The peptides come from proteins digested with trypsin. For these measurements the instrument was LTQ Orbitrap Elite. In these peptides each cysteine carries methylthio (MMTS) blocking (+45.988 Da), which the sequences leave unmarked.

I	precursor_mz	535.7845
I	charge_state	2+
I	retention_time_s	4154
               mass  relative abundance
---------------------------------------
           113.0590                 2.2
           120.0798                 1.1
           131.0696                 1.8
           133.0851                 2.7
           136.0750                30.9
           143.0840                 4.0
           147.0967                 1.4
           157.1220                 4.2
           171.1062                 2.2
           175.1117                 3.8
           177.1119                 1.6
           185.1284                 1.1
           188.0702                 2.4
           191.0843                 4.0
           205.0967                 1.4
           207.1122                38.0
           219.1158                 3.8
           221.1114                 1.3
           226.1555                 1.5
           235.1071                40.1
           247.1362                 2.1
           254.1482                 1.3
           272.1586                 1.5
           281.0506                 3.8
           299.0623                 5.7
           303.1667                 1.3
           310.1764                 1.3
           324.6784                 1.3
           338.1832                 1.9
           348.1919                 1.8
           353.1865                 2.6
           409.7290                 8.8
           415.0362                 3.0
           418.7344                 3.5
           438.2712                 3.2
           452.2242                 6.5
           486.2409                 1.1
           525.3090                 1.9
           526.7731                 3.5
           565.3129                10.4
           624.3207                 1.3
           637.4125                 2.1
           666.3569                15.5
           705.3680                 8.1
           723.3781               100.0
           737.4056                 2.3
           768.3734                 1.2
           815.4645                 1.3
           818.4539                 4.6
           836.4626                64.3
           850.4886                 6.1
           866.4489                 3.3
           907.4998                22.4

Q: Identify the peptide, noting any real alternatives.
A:
1. YAIGTLNYR - 0.99

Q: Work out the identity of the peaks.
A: 136.0750 = imm. Y; 185.1284 = internal AI; 207.1122 = a2; 235.1071 = b2; 254.1482 = internal IGT-H2O; 272.1586 = internal IGT; 324.6784 = y5-H2O^2+; 338.1832 = y2; 348.1919 = b3; 353.1865 = y6-H2O^2+; 409.7290 = y7-H2O^2+; 418.7344 = y7^2+; 452.2242 = y3; 565.3129 = y4; 666.3569 = y5; 705.3680 = y6-H2O; 723.3781 = y6; 818.4539 = y7-H2O; 836.4626 = y7; 907.4998 = y8

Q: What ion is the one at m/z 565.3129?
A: m/z 565.3129 = y4; the last 4 residues (LNYR), charge 1+.

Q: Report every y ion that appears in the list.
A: y2, y3, y4, y5, y6, y7 and y8.

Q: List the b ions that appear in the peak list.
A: b2 and b3.